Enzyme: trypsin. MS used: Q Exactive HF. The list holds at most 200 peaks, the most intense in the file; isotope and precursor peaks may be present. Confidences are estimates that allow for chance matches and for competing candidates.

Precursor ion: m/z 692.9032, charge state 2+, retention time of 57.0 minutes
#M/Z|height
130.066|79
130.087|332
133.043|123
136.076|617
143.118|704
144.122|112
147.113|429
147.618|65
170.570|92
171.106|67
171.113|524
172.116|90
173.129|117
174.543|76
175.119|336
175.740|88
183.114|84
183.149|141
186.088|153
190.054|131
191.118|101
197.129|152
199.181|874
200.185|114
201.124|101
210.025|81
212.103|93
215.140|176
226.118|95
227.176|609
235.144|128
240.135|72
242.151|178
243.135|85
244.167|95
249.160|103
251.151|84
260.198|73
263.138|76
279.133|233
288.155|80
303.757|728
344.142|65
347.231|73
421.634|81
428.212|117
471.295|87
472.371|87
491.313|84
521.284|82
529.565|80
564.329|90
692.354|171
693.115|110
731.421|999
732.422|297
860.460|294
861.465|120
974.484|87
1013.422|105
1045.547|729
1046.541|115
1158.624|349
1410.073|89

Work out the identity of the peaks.
y1 = 175.119; a2 = 199.181; a2+i = 200.185; b2 = 227.176; int. IGQE = 428.212; y4 = 521.284; y6 = 731.421; y6+i = 732.422; y7 = 860.460; y7+i = 861.465; y9 = 1045.547; y10 = 1158.624

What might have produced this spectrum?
{"LLIGQEPLAFQR": 0.99}

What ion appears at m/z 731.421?
Peak m/z 731.421 -> y6: the last 6 residues (PLAFQR), charge 1+.

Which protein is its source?
Utrophin (UTRN, A0A9L0R0C1), residues 1751 to 1762.

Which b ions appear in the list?
b2.